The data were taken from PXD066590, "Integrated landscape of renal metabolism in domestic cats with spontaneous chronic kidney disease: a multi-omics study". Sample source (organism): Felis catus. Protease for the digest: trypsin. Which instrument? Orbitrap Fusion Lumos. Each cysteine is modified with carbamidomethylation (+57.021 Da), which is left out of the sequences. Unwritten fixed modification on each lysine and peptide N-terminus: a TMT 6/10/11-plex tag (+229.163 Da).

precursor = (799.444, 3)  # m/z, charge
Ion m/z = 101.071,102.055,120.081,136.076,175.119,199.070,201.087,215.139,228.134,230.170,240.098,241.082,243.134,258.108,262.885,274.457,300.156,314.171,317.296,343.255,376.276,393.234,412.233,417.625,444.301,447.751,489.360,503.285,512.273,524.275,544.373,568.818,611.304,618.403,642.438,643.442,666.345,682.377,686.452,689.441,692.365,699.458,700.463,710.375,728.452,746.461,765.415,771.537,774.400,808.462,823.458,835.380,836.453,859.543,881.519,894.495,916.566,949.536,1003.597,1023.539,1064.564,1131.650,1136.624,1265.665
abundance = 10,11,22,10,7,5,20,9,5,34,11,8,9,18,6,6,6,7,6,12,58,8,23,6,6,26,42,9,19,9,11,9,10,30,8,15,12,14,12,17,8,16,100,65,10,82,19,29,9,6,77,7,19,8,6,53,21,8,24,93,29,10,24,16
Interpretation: YMSVIAELEQSGLGAELK (confidence 0.99)
PTMs: only the fixed ones
Chemical formula: C101[13C]8H180N22[15N]2O33S
Monoisotopic mass: 2395.3074 Da
Bonds covered: 17 of 17
From protein: ATP synthase mitochondrial F1 complex assembly factor 1 (ATPAF1, A0ABI8AAA8)
Organism: Felis catus
Precursor neutral mass: 2395.310 Da
Matched peaks: 101.071 [imm Q], 102.055 [imm E], 136.076 [imm Y], 201.087 [AE internal], 215.139 [EL-CO internal], 228.134 [GLG internal], 230.170 [cleaved tag], 240.098 [EQ-H2O internal], 243.134 [EL internal], 258.108 [EQ internal], 314.171 [IAE internal], 376.276 [y1], 393.234 [b1], 489.360 [y2], 524.275 [b2], 611.304 [b3], 618.403 [y3], 682.377 [a4], 689.441 [y4], 692.365 [b4-H2O], 710.375 [b4], 728.452 [y5-H2O], 746.461 [y5], 823.458 [b5], 859.543 [y6], 894.495 [b6], 916.566 [y7], 1003.597 [y8], 1023.539 [b7], 1131.650 [y9], 1136.624 [b8], 1265.665 [b9]